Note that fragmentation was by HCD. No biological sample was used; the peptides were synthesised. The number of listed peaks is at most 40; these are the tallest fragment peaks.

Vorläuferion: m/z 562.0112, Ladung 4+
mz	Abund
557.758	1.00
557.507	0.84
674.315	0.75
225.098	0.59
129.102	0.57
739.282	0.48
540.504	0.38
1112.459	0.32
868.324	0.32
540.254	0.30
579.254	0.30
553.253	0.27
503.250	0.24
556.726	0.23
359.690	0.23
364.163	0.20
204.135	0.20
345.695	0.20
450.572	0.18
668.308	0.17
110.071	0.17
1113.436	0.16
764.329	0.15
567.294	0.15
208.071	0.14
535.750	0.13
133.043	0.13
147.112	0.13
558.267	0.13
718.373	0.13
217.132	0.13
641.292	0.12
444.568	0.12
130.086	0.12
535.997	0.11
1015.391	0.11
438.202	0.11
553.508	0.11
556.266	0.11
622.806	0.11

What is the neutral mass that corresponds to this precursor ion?
Evaluating 4 × (m/z − 1.00728) gives 2244.016 Da.

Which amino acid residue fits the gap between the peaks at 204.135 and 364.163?
A difference of 160.028 is observed; it matches cysteine (C) with carbamidomethylation, residue mass 160.031.

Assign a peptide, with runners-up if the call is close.
1. SHVRTHTGEKPFEC[Carbamidomethyl]SQC[Carbamidomethyl]GK	0.99

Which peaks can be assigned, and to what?
immonium H 110.071 | y1-18 129.102 | y1-17 130.086 | immonium C(cam) 133.043 | y1 147.112 | y2 204.135 | b2 225.098 | b6^2 359.690 | y3 364.163 | b9^2 503.250 | y18^4 540.254 | y18^4 M+1 540.504 | b14^3 556.266 | y9^2 556.726 | precursor-18^4 557.507 | precursor-17^4 557.758 | b10^2 567.294 | y5 579.254 | y16^3 641.292 | y17^3 674.315 | b6 718.373 | y6 739.282 | y13^2 764.329 | y7 868.324 | y8 1015.391 | y9 1112.459